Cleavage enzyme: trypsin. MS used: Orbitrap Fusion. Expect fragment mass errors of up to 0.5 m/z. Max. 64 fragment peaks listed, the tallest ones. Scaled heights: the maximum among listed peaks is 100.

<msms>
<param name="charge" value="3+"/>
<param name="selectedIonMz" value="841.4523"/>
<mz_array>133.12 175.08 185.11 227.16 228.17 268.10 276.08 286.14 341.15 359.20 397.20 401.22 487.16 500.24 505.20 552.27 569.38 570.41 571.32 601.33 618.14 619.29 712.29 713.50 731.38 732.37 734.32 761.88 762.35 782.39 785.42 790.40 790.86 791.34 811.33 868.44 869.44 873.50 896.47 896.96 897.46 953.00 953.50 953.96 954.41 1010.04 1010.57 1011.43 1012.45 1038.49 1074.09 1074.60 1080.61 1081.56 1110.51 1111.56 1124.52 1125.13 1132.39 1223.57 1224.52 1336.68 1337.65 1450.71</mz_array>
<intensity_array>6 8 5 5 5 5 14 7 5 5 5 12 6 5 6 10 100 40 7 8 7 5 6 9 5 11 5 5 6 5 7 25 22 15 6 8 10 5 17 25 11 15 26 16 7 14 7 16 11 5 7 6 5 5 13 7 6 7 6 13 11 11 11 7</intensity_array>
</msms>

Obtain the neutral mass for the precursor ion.
Result 2521.335 Da; calc: (m/z − 1.00728) × 3.

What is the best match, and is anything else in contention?
DC(cam)TQLLLVGATNRPDALDPALLR - 99%

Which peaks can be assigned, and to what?
y1 175.08, y3 401.22, y5 569.38, y8 868.44, y10 1080.61, y15^2 790.40, y17^2 896.96, y18^2 953.50, y19^2 1010.04, b2 276.08, b4 505.20, b5 618.14, b6 731.38, y5-NH3 552.27, b3-H2O 359.20, b4-H2O 487.16, b5-NH3 601.33, y5 13C 570.41

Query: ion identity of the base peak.
m/z 569.38 = y5; the last 5 residues (PALLR), charge 1+.